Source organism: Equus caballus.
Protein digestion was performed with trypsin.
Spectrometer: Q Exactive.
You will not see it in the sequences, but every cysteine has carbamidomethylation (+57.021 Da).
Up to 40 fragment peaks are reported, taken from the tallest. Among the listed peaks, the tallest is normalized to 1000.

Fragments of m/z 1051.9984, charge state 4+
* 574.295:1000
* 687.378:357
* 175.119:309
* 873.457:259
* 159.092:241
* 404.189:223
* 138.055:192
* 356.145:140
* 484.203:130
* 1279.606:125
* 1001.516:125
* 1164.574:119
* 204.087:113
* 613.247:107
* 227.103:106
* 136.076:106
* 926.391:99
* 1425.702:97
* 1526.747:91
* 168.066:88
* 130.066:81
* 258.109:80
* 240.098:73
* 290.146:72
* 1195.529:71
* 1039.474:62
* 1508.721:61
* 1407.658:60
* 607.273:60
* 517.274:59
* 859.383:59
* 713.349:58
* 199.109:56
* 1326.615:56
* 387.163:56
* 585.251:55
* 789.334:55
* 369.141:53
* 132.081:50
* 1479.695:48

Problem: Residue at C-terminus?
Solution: That is arginine (R).

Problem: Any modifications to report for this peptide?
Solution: None to report.

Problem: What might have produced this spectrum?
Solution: CREQQSHLSSIVTPEEQEFVNNNAQDYQWIGLNDR (0.90)

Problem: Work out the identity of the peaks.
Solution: 574.30: y5 | 687.38: y6 | 175.12: y1 | 873.46: y7 | 159.09: immonium W | 404.19: y3 | 356.15: internal PEE | 484.20: internal PEEQ | 1279.61: y10 | 1001.52: y8 | 1164.57: y9 | 613.25: internal PEEQE | 227.10: internal PE | 136.08: immonium Y | 926.39: b7 | 1425.70: b12 | 1526.75: b13 | 258.11: internal EQ | 240.10: internal EQ-H2O | 290.15: y2 | 1195.53: b10-H2O | 1039.47: b8 | 1508.72: b13-H2O | 1407.66: y11 | 607.27: b10 2+ | 517.27: y4 | 713.35: b12 2+ | 199.11: internal TP | 1326.62: b11 | 387.16: y3-NH3 | 789.33: b6

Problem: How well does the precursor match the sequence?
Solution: Against the calculated m/z of 1051.9899, the error is +8.1 ppm.

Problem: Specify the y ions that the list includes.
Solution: y1, y2, y3, y4, y5, y6, y7, y8, y9, y10 and y11.

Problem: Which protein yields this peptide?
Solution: Aggrecan core protein (ACAN, F7C3C6), residues 2483 to 2517 (shared; other genes: 1).